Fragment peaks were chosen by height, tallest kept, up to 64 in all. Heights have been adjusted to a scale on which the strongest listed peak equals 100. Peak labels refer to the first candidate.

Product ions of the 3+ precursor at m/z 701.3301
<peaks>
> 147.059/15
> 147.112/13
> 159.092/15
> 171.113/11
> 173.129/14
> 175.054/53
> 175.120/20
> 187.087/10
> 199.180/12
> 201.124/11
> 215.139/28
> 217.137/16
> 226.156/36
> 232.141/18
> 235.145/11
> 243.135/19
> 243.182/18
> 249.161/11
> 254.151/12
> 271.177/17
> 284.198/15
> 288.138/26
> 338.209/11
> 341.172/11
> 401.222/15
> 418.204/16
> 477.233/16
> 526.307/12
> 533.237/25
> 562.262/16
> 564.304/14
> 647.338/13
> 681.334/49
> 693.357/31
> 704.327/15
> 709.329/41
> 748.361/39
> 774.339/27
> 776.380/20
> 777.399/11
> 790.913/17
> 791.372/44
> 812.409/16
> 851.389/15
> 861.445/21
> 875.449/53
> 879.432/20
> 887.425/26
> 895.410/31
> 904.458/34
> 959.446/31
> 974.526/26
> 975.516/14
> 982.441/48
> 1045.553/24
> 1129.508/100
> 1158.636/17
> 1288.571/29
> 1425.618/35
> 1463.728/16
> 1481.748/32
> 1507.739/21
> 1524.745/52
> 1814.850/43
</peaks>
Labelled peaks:
147.112 y1
681.334 y6
341.172 y6 2+
1288.571 y12
1425.618 y13
851.389 y15 2+
1814.850 y16
175.054 b1
288.138 b2
401.222 b3
147.059 a1
Top hit: [Carbamyl]-MIIYLHGFDSNSPGNHEK
Match probability: 40%
Precursor neutral mass: 2100.968 Da

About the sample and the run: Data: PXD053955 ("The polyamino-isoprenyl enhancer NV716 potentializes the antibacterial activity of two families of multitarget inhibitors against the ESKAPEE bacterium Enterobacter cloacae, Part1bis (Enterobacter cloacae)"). This sample is of Enterobacter cloacae origin. Experimental condition: strain: ATCC 23355; material: cell lysate; extract: streptavidin enrichment of click-labelled proteins. Digestion was done with trypsin. Measurements were performed with Q Exactive Plus as the instrument. Fragments with a clear isotope pattern were recalculated as singly charged ions.